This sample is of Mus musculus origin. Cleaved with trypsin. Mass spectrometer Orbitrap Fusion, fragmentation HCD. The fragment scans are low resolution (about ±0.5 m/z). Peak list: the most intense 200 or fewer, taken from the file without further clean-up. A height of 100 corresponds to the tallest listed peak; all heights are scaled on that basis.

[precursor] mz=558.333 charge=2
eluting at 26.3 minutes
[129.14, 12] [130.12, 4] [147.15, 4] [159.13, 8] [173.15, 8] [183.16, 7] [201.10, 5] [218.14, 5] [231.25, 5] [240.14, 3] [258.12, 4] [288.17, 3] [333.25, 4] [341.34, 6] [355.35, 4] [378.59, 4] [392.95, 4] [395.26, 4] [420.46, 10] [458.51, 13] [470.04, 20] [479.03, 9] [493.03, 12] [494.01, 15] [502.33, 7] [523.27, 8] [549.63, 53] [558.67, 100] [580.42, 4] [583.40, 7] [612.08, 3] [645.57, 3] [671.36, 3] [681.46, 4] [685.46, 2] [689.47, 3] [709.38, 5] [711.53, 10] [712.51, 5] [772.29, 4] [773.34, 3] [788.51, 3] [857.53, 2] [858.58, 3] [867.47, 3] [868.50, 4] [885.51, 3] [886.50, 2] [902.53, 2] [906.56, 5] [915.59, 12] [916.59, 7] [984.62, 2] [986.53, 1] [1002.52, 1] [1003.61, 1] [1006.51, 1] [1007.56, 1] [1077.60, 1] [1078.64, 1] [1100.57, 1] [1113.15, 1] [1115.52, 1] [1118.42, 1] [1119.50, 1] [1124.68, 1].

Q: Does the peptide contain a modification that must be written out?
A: No, there is none to report.

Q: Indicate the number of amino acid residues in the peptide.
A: It has 10 residues.

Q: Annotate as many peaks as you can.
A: 231.25 y2, 583.40 y5, 711.53 y6, 858.58 y7, 915.59 y8, 458.51 y8 2+, 986.53 y9, 494.01 y9 2+, 201.10 b2, 258.12 b3, 689.47 b6, 885.51 b8, 984.62 b9, 493.03 b9 2+, 183.16 b2-H2O, 240.14 b3-H2O, 671.36 b6-H2O, 867.47 b8-H2O, 868.50 b8-NH3, 173.15 a2, 857.53 a8, 549.63 precursor-H2O 2+, 712.51 y6 iso1, 916.59 y8 iso1

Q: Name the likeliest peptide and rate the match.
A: EAGFKRPVVL - 0.99

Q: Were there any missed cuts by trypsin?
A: 1 in total, after K5.

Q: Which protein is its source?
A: Tight junction protein 2 (Tjp2, Q9Z0U1), residues 708 to 717.

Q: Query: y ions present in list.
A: y2, y5, y6, y7, y8 and y9.